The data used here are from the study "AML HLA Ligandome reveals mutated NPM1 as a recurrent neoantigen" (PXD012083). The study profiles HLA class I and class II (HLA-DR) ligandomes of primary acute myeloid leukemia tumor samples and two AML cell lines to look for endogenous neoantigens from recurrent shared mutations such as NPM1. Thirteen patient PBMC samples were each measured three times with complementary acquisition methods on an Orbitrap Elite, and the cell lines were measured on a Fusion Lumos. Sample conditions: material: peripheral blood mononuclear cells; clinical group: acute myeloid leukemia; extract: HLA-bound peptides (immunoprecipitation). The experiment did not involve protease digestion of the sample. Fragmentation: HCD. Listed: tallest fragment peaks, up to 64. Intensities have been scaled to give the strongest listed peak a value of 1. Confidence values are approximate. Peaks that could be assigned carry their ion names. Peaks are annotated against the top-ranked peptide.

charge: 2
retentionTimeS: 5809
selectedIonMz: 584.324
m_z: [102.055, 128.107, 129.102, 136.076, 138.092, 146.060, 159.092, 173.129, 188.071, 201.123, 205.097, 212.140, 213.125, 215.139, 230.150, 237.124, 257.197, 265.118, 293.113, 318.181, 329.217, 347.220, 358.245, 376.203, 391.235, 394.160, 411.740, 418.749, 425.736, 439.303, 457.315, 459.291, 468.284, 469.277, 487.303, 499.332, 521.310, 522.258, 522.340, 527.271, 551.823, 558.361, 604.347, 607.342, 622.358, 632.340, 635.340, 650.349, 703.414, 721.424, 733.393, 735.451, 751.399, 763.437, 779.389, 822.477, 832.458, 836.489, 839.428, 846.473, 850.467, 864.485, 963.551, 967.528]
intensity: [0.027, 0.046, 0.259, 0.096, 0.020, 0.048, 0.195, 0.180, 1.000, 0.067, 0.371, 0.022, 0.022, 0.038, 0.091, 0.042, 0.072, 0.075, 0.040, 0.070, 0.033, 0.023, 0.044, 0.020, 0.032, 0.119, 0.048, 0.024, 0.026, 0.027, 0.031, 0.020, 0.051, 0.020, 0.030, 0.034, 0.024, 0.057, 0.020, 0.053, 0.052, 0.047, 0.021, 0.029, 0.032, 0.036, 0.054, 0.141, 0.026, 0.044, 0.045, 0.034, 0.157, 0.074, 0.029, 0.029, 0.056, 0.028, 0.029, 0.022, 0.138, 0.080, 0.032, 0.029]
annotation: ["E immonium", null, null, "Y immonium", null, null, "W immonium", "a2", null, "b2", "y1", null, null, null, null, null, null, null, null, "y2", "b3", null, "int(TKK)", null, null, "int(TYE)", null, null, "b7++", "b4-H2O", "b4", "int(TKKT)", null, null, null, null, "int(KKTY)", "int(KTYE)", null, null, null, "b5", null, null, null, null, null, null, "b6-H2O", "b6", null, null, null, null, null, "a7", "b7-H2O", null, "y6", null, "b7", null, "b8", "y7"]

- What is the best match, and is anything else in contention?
  VTKKTYEIW
Conf.: 99%

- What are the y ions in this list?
  y1, y2, y6 and y7.